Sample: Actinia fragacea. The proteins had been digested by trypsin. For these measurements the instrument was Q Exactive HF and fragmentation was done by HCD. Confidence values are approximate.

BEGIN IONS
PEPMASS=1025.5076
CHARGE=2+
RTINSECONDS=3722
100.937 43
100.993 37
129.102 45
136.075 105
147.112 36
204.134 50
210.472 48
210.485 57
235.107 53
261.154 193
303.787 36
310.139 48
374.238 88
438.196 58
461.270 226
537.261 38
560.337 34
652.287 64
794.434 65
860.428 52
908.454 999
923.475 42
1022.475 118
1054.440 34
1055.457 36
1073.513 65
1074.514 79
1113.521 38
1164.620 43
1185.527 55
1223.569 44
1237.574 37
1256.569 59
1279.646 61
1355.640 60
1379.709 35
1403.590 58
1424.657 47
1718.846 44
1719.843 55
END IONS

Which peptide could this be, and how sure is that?
YAPPDQVDQLEYAVSIGGK [99%]

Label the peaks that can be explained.
129.102 = y1-18, 136.075 = imm(Y), 147.112 = y1, 204.134 = y2, 235.107 = b2, 261.154 = y3, 310.139 = internal PPD, 374.238 = y4, 438.196 = internal PPDQ, 461.270 = y5, 537.261 = internal PPDQV, 560.337 = y6, 652.287 = internal PPDQVD, 794.434 = y8, 908.454 = y17^2+, 923.475 = y9, 1164.620 = y11, 1256.569 = b11, 1279.646 = y12, 1718.846 = y16, 1719.843 = y16 13C

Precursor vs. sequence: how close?
The theoretical value, m/z 1025.5100, yields a relative error of -2.4 ppm.

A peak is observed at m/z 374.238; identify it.
The ion observed at m/z 374.238 is y4. It represents the last 4 residues (IGGK), charge 1+.

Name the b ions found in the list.
b2 and b11.

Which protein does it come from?
Aminopeptidase (LOC116295370, A0A6P8I2F1, Actinia tenebrosa), residues 316 to 334.